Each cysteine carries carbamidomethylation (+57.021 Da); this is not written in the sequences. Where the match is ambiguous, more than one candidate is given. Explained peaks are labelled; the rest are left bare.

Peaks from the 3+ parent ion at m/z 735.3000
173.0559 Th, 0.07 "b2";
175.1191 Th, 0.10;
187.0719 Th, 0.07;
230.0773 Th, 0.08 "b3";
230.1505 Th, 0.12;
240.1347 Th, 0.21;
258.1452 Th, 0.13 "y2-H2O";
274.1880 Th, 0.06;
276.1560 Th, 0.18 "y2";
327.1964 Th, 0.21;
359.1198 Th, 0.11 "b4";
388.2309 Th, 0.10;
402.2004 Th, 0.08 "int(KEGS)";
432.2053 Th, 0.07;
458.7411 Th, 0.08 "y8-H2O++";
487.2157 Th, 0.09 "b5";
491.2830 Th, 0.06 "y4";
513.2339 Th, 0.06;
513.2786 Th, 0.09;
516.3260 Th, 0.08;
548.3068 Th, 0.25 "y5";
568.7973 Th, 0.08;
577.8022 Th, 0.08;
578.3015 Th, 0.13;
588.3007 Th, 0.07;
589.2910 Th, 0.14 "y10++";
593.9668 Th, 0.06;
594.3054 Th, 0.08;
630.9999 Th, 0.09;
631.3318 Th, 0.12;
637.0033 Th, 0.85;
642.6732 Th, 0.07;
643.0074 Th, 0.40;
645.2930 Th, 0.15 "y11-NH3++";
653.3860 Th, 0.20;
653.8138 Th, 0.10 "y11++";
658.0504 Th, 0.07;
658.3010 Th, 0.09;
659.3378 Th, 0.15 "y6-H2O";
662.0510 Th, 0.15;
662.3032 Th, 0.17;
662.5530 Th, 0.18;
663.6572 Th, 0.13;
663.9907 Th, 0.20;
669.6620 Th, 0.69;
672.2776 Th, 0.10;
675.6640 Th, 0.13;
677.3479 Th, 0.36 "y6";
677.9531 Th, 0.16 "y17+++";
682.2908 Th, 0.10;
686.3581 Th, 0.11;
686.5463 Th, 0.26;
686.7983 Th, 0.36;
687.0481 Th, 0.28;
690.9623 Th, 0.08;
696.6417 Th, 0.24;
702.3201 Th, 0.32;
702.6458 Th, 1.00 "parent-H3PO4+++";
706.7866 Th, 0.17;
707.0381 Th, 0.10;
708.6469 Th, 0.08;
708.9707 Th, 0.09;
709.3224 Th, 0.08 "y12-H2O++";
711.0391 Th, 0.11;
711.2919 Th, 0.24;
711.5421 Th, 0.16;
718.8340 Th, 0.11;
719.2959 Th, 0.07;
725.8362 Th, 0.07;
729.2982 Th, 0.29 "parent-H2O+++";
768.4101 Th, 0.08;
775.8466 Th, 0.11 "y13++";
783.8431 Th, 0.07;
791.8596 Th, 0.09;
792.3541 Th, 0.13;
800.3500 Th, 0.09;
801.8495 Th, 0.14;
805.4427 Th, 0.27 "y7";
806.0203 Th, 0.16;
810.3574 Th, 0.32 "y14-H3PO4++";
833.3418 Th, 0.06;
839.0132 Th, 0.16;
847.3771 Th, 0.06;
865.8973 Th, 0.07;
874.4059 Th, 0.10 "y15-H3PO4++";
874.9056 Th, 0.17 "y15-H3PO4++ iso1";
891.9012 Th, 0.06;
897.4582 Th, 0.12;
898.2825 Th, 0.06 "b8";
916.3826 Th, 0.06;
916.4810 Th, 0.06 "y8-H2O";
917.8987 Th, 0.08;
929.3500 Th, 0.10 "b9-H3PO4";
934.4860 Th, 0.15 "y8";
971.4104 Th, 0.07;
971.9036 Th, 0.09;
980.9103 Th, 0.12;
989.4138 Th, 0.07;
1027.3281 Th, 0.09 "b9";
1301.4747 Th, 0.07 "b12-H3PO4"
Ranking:
  GDGEKS[Phospho]DEENEEKEGSKEK (99%)
PTMs: phosphorylation on S6; Matched intensity: 34%; Backbone bonds with an ion: 13 of 18

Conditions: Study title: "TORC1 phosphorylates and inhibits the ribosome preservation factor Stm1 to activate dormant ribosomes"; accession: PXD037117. The study's record names Saccharomyces cerevisiae and Homo sapiens. Sample details: extract: phosphopeptides (Fe(III)-IMAC enrichment). Run on Orbitrap Fusion Lumos.